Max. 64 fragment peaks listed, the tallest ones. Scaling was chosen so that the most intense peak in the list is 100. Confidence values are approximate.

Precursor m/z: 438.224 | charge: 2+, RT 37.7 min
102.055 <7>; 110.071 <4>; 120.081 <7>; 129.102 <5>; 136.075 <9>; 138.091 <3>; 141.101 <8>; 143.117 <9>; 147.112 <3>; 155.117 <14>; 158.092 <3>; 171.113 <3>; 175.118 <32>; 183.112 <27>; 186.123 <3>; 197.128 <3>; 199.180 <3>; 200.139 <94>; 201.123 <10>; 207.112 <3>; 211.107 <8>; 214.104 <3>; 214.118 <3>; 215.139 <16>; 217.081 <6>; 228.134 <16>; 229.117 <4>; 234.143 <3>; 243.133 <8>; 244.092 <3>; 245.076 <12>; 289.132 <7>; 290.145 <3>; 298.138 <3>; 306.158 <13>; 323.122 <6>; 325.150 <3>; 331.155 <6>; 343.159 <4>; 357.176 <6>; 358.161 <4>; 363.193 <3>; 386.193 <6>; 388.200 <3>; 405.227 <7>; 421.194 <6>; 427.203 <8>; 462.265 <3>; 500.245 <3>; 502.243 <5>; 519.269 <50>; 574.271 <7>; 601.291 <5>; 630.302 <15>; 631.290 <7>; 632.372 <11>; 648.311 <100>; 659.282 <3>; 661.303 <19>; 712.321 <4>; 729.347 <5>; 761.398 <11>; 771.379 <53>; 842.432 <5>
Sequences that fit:
- NLENVMR (confidence 99%)
Formula: C35H62N12O12S
Intensity explained: 58%
Bond coverage: 6 of 6
Protein: W2 domain-containing protein (Mp_1g04800, A0AAF6ALK0)
Protein positions: 123-129
Species: Marchantia polymorpha
Neutral mass: 874.433 Da
Residues the ladder does not order: none
Matched peaks: 648.311 y5 | 200.139 a2 | 519.269 y4 | 175.118 y1 | 228.134 b2 | 215.139 internal LE-28 | 630.302 y5-18 | 306.158 y2 | 761.398 y6 | 243.133 internal LE | 211.107 b2-17 | 405.227 y3 | 102.055 immonium E | 289.132 y2-17 | 631.290 y5-17 | 357.176 b3 | 502.243 y4-17 | 343.159 internal ENV | 214.118 internal NV | 325.150 internal ENV-18 | 244.092 internal EN | 388.200 y3-17 | 186.123 internal NV-28 | 158.092 y1-17

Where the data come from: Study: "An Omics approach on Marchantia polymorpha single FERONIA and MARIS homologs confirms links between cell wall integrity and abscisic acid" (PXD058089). Organism(s): Marchantia polymorpha. Sample conditions: run type: fraction series; material: thallus with rhizoids; pooled conditions: Tak-1, Tak-2, Mpfer-1, Mpmri-1; extract: strong cation exchange fractionation; fraction: SCX fraction 7. Cleaved with trypsin. MS/MS on Q Exactive Plus, fragmentation by HCD.